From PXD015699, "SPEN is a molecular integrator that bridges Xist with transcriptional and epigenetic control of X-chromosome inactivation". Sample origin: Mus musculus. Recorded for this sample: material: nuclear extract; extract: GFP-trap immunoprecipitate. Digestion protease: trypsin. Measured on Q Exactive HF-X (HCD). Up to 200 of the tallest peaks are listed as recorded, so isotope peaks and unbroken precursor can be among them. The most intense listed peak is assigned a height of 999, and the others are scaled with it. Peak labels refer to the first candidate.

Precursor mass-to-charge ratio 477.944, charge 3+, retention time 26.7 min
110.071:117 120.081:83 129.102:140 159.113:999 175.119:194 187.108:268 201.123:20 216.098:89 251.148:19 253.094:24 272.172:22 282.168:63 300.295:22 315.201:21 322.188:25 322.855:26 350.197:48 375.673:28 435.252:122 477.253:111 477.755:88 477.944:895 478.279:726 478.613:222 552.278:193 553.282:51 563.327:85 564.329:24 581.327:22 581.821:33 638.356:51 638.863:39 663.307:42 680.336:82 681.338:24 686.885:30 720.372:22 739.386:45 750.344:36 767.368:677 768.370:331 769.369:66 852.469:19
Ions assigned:
| m/z | ion |
|---|---|
| 175.119 | y1 |
| 272.172 | y2 |
| 282.168 | y5^2 |
| 350.197 | b6^2 |
| 435.252 | b8^2 |
| 477.944 | prec^3 |
| 478.279 | prec^3 M+1 |
| 478.613 | prec^3 M+2 |
| 563.327 | y5 |
| 564.329 | y5 M+1 |
| 581.821 | y11^2 |
| 638.356 | y12^2 |
| 638.863 | y12^2 M+1 |
| 739.386 | b7-NH3 |
| 852.469 | b8-NH3 |
Likeliest peptide: RLSEGRGLPPPPR (prob. 99%)
Mods: none | Molecular formula: C62H106N22O17 | Calculated monoisotopic mass: 1430.8106 Da | Intensity explained: 41% | Cleavages seen: 6 of 12 | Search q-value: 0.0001 | Taxon: Mus musculus | Residues whose order the peaks leave open: S3-R6, G7-L8